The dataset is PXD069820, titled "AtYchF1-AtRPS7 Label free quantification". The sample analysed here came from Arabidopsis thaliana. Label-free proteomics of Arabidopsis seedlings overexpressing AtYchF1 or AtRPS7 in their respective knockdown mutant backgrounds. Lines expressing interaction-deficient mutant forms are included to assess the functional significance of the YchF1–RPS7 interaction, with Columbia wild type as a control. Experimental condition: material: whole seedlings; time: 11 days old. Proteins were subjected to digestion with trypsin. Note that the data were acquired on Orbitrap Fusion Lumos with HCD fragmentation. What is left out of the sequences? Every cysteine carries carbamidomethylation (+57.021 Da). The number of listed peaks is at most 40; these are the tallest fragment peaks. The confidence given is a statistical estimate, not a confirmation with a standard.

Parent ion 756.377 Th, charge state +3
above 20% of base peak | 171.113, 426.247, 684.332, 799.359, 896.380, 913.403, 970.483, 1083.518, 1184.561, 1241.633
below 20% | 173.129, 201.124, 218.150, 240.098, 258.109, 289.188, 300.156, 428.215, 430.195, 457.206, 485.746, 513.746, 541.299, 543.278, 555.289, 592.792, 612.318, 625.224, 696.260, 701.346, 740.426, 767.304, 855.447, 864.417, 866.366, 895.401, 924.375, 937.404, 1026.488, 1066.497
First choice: GLEQLKADDLTGINDEEHAAK
How sure: 99%
Explained intensity: 80%
Bonds covered: 16 of 20
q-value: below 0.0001
Neutral mass: 2266.109 Da
Peak annotations: y(8) 913.403 | y(10) 1083.518 | b(9) 970.483 | y(7) 799.359 | b(2) 171.113 | y(4) 426.247 | y(11) 1184.561 | y(6) 684.332 | b(12) 1241.633 | y(8)-NH3 896.380 | y(9) 1026.488 | y(5) 555.289 | b(5) 541.299 | y(3) 289.188 | y(8) 2+ 457.206 | internal-EQ 258.109 | b(3) 300.156 | y(2) 218.150 | b(4) 428.215 | b(7) 740.426 | internal-EQ-H2O 240.098 | y(2)-NH3 201.124 | b(9) 2+ 485.746 | internal-KADD 430.195 | y(9) 2+ 513.746 | b(12)-H2O 2+ 612.318